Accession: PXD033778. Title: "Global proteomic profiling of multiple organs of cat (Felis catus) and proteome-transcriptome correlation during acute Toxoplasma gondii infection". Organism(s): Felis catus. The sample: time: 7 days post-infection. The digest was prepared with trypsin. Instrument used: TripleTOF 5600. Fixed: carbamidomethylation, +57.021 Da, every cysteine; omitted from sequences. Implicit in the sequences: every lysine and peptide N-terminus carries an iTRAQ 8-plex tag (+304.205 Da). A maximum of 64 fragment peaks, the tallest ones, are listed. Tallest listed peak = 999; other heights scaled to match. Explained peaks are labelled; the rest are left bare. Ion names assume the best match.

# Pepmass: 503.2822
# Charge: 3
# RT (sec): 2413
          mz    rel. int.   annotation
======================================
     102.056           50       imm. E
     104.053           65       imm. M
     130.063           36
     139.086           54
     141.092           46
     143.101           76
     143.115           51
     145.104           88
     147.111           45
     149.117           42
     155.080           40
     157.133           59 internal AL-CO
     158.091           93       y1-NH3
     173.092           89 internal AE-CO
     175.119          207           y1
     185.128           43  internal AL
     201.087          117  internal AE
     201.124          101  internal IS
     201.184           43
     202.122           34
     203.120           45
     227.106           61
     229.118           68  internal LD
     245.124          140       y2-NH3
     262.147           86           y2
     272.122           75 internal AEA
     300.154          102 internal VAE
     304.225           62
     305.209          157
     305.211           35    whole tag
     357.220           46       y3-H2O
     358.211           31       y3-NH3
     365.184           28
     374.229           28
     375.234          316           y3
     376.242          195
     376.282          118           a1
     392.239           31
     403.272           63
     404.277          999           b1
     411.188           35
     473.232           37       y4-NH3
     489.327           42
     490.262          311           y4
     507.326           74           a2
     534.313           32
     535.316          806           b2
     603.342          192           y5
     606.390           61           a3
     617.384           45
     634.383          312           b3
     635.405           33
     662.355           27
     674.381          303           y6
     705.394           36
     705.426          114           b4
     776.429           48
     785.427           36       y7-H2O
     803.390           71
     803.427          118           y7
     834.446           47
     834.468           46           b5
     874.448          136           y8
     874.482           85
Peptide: VMVAEALDISR
Reliability: very strong
Calculated mass: 1506.8383 Da
Explained intensity: 76%
Cleavages seen: 10 of 10
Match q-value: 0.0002
From protein: Succinate--CoA ligase [ADP-forming] subunit beta, mitochondrial (SUCLG2, A0ABI7W6B3)
Location: 140-150
Residues whose order the peaks leave open: none